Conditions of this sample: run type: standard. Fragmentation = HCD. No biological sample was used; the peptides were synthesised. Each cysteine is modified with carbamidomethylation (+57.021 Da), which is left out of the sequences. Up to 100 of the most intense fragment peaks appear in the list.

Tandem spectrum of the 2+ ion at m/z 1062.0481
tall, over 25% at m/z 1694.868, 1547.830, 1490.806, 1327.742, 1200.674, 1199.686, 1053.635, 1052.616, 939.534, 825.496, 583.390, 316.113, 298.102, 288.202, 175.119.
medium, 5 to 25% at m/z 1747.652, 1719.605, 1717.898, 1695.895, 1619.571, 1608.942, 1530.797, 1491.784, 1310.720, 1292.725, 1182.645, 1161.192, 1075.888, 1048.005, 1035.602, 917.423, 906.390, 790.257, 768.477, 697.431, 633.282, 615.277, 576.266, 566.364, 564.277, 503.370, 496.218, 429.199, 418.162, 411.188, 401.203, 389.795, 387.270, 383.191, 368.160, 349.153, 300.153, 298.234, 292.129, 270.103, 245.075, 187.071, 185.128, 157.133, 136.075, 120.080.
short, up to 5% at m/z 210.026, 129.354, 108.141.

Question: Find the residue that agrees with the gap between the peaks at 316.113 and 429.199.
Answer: The residue matching the gap of 113.086 is leucine or isoleucine (L/I), residue mass 113.084.

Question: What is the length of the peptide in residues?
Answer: It has 19 residues.

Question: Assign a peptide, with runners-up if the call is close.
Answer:
1. EDALFGYQFLNGANPVVLR (confidence 0.99)

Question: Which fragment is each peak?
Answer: 175.119 y1; 288.202 y2; 387.270 y3; 583.390 y5; 697.431 y6; 768.477 y7; 825.496 y8; 939.534 y9; 1052.616 y10; 1199.686 y11; 1327.742 y12; 1490.806 y13; 1547.830 y14; 245.075 b2; 316.113 b3; 429.199 b4; 576.266 b5; 633.282 b6; 566.364 y5-NH3; 1035.602 y10-NH3; 1182.645 y11-NH3; 1310.720 y12-NH3; 1530.797 y14-NH3; 298.102 b3-H2O; 411.188 b4-H2O; 615.277 b6-H2O; 906.390 b8-H2O; 401.203 a4; 157.133 internal AL-CO; 185.128 internal AL; 187.071 internal DA; 292.129 internal YQ; 300.153 internal DAL; 349.153 internal GYQ; 368.160 internal FGY; 496.218 internal FGYQ; 120.080 immonium F; 136.075 immonium Y

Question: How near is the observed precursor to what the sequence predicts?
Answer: Since the calculated m/z is 1062.0496, the error works out to -1.5 ppm.